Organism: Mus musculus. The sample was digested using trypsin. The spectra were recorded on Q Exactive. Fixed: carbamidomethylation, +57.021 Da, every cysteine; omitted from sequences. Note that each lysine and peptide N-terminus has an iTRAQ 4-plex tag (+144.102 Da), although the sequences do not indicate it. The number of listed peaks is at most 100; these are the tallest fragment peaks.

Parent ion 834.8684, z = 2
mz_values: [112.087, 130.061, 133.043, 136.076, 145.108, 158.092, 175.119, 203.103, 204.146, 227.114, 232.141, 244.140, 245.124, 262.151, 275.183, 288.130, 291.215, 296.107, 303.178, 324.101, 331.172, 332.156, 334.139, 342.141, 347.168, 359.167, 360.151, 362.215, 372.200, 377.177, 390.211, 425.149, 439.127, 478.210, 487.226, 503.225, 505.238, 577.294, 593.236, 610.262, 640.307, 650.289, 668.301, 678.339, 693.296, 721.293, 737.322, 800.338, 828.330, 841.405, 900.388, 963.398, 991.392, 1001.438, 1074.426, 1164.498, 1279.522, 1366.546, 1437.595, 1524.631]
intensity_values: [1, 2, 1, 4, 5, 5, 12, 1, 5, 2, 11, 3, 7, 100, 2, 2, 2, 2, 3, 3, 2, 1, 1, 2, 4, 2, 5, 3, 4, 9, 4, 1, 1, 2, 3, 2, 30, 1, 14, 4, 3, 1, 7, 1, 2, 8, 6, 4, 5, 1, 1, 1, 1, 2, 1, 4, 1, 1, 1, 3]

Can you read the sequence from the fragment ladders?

Precursor (2+) at m/z 834.8684: neutral mass 1667.722 Da.

The y-ion series, read from the C-terminus, with a start of 19.018 (water plus a proton):
y1 175.119: +156.101 = R
y2 262.151: +87.032 = S
y3 377.177: +115.026 = possibly D
y5 577.294: +200.117 = a gap that may be L/I + S, or T + V (this step gives no order)
y6 678.339: +101.045 = T
y7 841.405: +163.066 = Y
y8 1001.438: +160.033 = C(+57.02)
y9 1164.498: +163.060 = Y
y10 1279.522: +115.024 = D
y11 1366.546: +87.024 = S
y12 1437.595: +71.049 = A
Whole peptide (MH+) minus the last y ion: 231.13 = S with the terminal +144.10

b ladder (N-terminus first), start = proton (1.007):
b1 232.141: +231.134 = S with the terminal +144.10
b2 303.178: +71.037 = A
b3 390.211: +87.033 = S
b4 505.238: +115.027 = D
b5 668.301: +163.063 = Y
b6 828.330: +160.029 = C(+57.02)
b7 991.392: +163.062 = Y

From these steps alone: SASDYCYT<200.117><115.026>SR.

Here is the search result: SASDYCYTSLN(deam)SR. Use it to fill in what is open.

200.117 = SL (calculated 200.116)
115.026 = N(deam) (calculated 115.027)
Calculated mass 1667.722 Da; observed 1667.722 Da.

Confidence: firm, 99%
Ions assigned:
| m/z | ion |
|---|---|
| 112.09 | immonium R-NH3 |
| 133.04 | immonium C(cam) |
| 136.08 | immonium Y |
| 145.11 | cleaved tag |
| 158.09 | y1-NH3+ |
| 175.12 | y1+ |
| 204.15 | a1+ |
| 232.14 | b1+ |
| 244.14 | y2-H2O+ |
| 245.12 | y2-NH3+ |
| 262.15 | y2+ |
| 275.18 | a2+ |
| 296.11 | internal YC-CO |
| 303.18 | b2+ |
| 324.10 | internal YC |
| 359.17 | y3-H2O+ |
| 360.15 | y3-NH3+ |
| 362.22 | a3+ |
| 372.20 | b3-H2O+ |
| 377.18 | y3+ |
| 390.21 | b3+ |
| 425.15 | internal CYT |
| 439.13 | internal DYC |
| 487.23 | b4-H2O+ |
| 505.24 | b4+ |
| 577.29 | y5+ |
| 640.31 | a5+ |
| 650.29 | b5-H2O+ |
| 668.30 | b5+ |
| 678.34 | y6+ |
| 800.34 | a6+ |
| 828.33 | b6+ |
| 841.41 | y7+ |
| 963.40 | a7+ |
| 991.39 | b7+ |
| 1001.44 | y8+ |
| 1074.43 | b8-H2O+ |
| 1164.50 | y9+ |
| 1279.52 | y10+ |
| 1366.55 | y11+ |
| 1437.60 | y12+ |